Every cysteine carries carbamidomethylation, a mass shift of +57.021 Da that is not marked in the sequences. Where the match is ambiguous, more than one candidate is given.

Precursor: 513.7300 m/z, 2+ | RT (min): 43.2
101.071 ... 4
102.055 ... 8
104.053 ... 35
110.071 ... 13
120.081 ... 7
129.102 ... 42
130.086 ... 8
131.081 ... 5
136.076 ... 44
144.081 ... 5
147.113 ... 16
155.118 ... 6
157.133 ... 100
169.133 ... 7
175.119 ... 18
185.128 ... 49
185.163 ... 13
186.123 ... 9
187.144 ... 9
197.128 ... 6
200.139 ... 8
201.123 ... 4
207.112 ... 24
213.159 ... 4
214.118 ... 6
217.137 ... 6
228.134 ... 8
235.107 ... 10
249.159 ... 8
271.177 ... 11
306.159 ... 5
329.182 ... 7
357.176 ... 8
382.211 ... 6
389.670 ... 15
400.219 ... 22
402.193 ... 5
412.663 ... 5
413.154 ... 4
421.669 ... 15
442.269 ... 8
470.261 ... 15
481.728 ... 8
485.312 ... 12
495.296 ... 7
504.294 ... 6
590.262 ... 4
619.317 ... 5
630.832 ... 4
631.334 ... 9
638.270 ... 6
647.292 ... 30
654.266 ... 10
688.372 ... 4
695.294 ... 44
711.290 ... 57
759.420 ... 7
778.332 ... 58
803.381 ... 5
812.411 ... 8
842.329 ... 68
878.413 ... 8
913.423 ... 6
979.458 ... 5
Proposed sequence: ALMGSNM[Oxidation]MR
ID confidence: about even
Competing matches: ALM[Oxidation]GSNMMR, about even; ALMGSNMM[Oxidation]R, less likely
Precursor neutral mass: 1025.445 Da
Fragment matches, assuming the first: 175.119 y_1, 306.159 y_2, 654.266 y_5, 711.290 y_6, 842.329 y_7, 421.669 y_7(2+), 185.128 b_2, 647.292 y_6-CH4SO, 778.332 y_7-CH4SO, 389.670 y_7-CH4SO(2+), 412.663 y_7-H2O(2+), 413.154 y_7-NH3(2+), 157.133 a_2, 481.728 parent-CH4SO(2+), 104.053 imm(M)

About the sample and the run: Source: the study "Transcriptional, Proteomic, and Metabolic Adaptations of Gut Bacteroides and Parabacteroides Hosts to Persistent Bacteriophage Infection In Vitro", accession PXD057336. The proteins underwent trypsin digestion. The measurements used Orbitrap Exploris 480 as the mass spectrometer and HCD for fragmentation.